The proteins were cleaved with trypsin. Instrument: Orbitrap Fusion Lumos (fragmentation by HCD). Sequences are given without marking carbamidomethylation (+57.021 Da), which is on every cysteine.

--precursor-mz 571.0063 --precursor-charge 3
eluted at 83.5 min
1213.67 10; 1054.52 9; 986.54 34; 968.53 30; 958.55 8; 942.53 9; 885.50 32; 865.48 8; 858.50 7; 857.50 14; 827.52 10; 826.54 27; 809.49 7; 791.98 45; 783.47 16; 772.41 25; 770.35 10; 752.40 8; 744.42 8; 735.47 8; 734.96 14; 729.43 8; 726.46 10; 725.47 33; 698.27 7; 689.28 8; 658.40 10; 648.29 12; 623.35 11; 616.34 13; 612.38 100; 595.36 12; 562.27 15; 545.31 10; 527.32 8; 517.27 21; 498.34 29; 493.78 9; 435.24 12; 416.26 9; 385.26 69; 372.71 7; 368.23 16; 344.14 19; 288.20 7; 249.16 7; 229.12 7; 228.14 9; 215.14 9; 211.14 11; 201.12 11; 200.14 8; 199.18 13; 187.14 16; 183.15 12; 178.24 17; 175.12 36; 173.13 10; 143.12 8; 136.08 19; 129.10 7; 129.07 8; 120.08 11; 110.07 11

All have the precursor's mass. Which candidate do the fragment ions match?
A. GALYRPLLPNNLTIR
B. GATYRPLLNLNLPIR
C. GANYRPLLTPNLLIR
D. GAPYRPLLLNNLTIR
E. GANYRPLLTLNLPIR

Choice E (GANYRPLLTLNLPIR).

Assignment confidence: 0.99
Peak labels: 129.07 (b2), 136.08 (imm. Y), 175.12 (y1), 183.15 (int. PL-CO), 187.14 (int. LT-CO), 200.14 (int. LN-CO), 211.14 (int. PL), 215.14 (int. LT), 228.14 (int. LN), 288.20 (y2), 368.23 (y3-NH3), 385.26 (y3), 493.78 (b9++), 498.34 (y4), 562.27 (b5), 595.36 (y5-NH3), 612.38 (y5), 725.47 (y6), 734.96 (y12++), 744.42 (a7), 772.41 (b7), 783.47 (y13-NH3++), 791.98 (y13++), 809.49 (y7-NH3), 857.50 (a8), 885.50 (b8), 958.55 (a9), 968.53 (b9-H2O), 986.54 (b9), 1213.67 (b11)